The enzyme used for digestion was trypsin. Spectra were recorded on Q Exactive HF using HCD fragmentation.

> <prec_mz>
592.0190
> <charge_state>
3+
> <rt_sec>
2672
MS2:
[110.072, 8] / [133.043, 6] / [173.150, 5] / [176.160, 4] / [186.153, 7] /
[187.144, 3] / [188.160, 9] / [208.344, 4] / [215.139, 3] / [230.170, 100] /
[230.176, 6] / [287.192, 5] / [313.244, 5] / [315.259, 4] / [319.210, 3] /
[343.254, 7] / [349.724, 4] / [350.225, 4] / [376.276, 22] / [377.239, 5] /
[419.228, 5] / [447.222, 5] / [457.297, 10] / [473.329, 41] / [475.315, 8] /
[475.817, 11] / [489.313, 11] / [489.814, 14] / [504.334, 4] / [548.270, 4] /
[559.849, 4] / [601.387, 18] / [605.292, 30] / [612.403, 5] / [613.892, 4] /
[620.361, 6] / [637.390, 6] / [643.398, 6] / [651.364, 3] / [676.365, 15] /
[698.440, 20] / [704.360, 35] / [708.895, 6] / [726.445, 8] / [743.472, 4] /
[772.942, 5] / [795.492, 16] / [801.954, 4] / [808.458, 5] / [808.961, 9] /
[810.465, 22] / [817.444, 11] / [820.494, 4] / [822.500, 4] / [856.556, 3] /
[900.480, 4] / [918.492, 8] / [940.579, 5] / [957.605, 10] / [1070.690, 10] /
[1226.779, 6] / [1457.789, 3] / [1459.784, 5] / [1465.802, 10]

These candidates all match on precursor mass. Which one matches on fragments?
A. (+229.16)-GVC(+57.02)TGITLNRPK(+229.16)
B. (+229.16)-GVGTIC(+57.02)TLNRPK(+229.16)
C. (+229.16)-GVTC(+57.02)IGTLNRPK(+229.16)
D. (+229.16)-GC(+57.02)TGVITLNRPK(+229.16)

The peptide is (+229.16)-GC(+57.02)TGVITLNRPK(+229.16) (D). Matched b and y ion counts: 11 for A, 9 for B, 9 for C and 16 for D.

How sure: near certain, 99%
Annotation: 376.28 = y1, 473.33 = y2, 743.47 = y4, 856.56 = y5, 957.61 = y6, 1070.69 = y7, 1226.78 = y9, 613.89 = y9²⁺, 287.19 = b1, 447.22 = b2, 548.27 = b3, 605.29 = b4, 704.36 = b5, 817.44 = b6, 918.49 = b7, 651.36 = b10²⁺, 612.40 = y3-NH3, 726.45 = y4-NH3, 940.58 = y6-NH3, 900.48 = b7-H2O, 419.23 = a2, 676.37 = a5, 133.04 = Imm-C(cam), 230.17 = cleaved tag
Another precursor seems to contribute: (+229.16)-LNYK(+229.16)PPPQK(+229.16) (3+), giving 457.30 = b2, 504.33 = y2, 601.39 = y3, 620.36 = b3, 698.44 = y4, 795.49 = y5